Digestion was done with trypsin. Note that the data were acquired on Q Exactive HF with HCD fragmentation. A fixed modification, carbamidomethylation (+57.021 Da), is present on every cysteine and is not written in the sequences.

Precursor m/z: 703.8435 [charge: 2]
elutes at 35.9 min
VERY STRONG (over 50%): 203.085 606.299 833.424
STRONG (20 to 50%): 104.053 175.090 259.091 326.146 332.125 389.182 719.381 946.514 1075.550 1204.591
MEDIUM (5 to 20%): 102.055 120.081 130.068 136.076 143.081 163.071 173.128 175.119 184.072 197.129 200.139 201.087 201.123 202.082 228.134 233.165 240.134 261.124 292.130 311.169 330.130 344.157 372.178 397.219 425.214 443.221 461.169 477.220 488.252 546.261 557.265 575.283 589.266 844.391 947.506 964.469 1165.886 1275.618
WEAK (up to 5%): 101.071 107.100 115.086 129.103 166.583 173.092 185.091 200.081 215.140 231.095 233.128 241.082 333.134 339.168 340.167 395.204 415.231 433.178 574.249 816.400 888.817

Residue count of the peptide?
Its length is 12 residues.

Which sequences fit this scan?
- MAEELNLPNGYR	0.99

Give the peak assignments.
{"175.119": "y1", "395.204": "y3", "606.299": "y5", "719.381": "y6", "833.424": "y7", "946.514": "y8", "1075.550": "y9", "1204.591": "y10", "1275.618": "y11", "203.085": "b2", "332.125": "b3", "461.169": "b4", "574.249": "b5", "589.266": "y5-NH3", "816.400": "y7-NH3", "175.090": "a2", "546.261": "a5", "173.092": "internal AE-CO", "200.139": "internal LN-CO", "201.087": "internal AE", "228.134": "internal LN", "231.095": "internal EE-CO", "241.082": "internal EE-H2O", "259.091": "internal EE", "330.130": "internal AEE", "372.178": "internal EEL", "102.055": "immonium E", "104.053": "immonium M", "136.076": "immonium Y"}

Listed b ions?
b2, b3, b4 and b5.

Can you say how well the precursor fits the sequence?
The theoretical m/z is 703.8403, which gives an error of +4.6 ppm.

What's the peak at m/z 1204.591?
The ion at m/z 1204.591 is y10, corresponding to the last 10 residues (EELNLPNGYR), charge 1+.